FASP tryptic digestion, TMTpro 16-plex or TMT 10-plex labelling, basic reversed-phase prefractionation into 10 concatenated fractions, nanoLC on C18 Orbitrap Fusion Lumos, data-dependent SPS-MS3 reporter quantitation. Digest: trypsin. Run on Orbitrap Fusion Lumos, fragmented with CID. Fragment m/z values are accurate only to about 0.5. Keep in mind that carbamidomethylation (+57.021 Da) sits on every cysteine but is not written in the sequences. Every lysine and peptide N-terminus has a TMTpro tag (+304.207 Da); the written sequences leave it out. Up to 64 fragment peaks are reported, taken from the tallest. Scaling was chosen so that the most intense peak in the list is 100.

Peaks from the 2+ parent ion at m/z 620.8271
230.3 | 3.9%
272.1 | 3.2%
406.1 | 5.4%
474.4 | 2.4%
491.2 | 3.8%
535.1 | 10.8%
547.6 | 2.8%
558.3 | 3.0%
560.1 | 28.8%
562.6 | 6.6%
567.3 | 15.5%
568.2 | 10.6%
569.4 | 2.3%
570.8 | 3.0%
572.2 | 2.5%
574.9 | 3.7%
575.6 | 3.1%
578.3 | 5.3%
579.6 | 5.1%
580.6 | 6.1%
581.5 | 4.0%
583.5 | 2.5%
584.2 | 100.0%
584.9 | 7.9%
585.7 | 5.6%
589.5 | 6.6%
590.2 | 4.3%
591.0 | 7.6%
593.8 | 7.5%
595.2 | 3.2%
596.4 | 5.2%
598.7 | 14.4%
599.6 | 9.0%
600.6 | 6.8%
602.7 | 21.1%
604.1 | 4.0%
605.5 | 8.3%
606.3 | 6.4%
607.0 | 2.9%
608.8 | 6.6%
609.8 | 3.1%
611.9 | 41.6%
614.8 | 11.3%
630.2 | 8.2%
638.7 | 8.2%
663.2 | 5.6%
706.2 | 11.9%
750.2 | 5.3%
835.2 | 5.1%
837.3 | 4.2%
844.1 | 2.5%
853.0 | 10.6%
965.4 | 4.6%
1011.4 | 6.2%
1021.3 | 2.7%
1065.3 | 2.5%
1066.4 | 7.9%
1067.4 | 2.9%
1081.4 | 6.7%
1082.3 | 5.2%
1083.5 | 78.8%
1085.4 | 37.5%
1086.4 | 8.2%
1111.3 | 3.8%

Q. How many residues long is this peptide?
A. Residues: 8.

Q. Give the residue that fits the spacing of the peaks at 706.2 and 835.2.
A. That is a gap of 129.0, so it matches glutamate (E) (residue mass 129.0).

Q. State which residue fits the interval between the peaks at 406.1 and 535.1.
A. Between the peaks lies a gap of 129.0, matching glutamate (E), for which the residue mass is 129.0.

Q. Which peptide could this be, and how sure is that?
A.
  TEQSSQTR - 0.99

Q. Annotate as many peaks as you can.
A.
y4+: 491.2
y5+: 578.3
y6+: 706.2
y7+: 835.2
b1+: 406.1
b2+: 535.1
b3+: 663.2
b4+: 750.2
b5+: 837.3
b6+: 965.4
b7+: 1066.4
y5-H2O+: 560.1
precursor-H2O++: 611.9
b7+ isotope: 1067.4

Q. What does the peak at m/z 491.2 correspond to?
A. The peak at m/z 491.2 is the ion y4+, which here means the last 4 residues (SQTR), charge 1+.

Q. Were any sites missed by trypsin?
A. Zero missed sites.